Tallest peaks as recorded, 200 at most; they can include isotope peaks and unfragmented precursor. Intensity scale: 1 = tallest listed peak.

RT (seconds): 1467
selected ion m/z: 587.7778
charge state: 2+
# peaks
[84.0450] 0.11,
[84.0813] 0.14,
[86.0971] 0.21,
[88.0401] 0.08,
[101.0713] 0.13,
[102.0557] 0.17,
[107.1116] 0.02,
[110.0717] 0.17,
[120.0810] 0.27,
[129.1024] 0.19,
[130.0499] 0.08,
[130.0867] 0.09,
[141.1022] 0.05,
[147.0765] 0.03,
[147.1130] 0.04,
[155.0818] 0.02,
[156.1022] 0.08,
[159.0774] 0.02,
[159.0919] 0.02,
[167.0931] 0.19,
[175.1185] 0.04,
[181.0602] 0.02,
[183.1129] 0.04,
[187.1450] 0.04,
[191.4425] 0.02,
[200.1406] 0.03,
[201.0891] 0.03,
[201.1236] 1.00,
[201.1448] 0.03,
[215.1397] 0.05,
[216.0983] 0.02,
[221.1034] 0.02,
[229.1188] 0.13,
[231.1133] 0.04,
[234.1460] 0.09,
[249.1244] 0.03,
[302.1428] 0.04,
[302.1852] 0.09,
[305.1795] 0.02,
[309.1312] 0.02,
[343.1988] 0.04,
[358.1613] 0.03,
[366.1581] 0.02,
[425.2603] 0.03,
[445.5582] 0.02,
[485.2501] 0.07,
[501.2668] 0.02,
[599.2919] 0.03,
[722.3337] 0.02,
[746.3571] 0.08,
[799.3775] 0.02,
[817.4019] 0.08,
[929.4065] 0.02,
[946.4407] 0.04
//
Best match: DIEAFNH(+57.02)GSK
Probability correct: 75%
Precursor neutral mass: 1173.541 Da
Peak annotations:
ion	m/z
immonium E-H2O	84.0450
immonium K-NH3	84.0813
immonium L/I	86.0971
a1	88.0401
immonium E	102.0557
immonium H	110.0717
immonium F	120.0810
y1-H2O	129.1024
y1-NH3	130.0867
y1	147.1130
internal-EA	201.0891
a2	201.1236
b2	229.1188
y2	234.1460
internal-NH(+57.02)	309.1312
b3	358.1613
y4	485.2501
y5	599.2919
y6	746.3571
y7-H2O	799.3775
y7	817.4019
y8-NH3	929.4065
y8	946.4407

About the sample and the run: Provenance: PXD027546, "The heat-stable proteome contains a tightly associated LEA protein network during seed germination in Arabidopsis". The sample under study is from Arabidopsis thaliana. The study follows Arabidopsis seed germination over 72 hours, from dry seed through 24, 36, 48, 60 and 72 hours after imbibition. It focuses on the heat-stable proteome, including late embryogenesis abundant proteins, alongside primary metabolites. Three biological replicates per time point were used for proteomics. Experimental condition: strain: Col-0; genotype: wild type; extract: heat-stable protein fraction. The digesting enzyme was trypsin. The peptide ions were fragmented by HCD; the mass spectrometer was Q Exactive HF.